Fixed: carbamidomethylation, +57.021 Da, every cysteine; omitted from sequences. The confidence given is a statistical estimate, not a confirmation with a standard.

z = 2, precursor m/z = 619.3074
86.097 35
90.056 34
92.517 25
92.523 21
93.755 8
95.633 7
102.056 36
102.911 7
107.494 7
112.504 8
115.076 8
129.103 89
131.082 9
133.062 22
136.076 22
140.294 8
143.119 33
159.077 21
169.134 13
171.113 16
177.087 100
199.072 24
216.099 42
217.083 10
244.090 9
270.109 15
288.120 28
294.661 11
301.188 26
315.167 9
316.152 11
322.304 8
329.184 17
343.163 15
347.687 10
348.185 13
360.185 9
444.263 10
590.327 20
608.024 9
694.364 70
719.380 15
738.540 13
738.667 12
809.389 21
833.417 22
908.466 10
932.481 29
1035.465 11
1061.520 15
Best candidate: GLKYQEGGVESA (secure, 99%)
Mods: none
Monoisotopic mass: 1236.5986 Da
Mass error: +1.3 ppm
Intensity explained: 45%
Backbone bonds with an ion: 7 of 11
Cleavage: one end was not made by the enzyme
Order not shown by the fragments: G1-L2, K3-Q5
Assigned peaks: 86.097 -> imm(L/I); 90.056 -> y1; 102.056 -> imm(E); 136.076 -> imm(Y); 143.119 -> a2; 159.077 -> y2-H2O; 171.113 -> b2; 177.087 -> y2; 288.120 -> y3-H2O; 316.152 -> int VES; 343.163 -> int EGGV; 360.185 -> b6^2+; 444.263 -> b4-H2O; 590.327 -> b5; 719.380 -> b6; 833.417 -> b8; 932.481 -> b9; 1061.520 -> b10

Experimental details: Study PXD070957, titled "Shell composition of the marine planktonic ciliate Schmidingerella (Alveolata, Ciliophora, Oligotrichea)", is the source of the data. Recorded for this sample: organism: Schmidingerella; strain: SPMC 176; material: shells; medium: artificial seawater with f/2 medium, fed Heterocapsa triquetra and Isochrysis galbana; extract: proteinase K then trypsin digest. The protease here was trypsin. For these measurements the instrument was Q Exactive and fragmentation was done by HCD.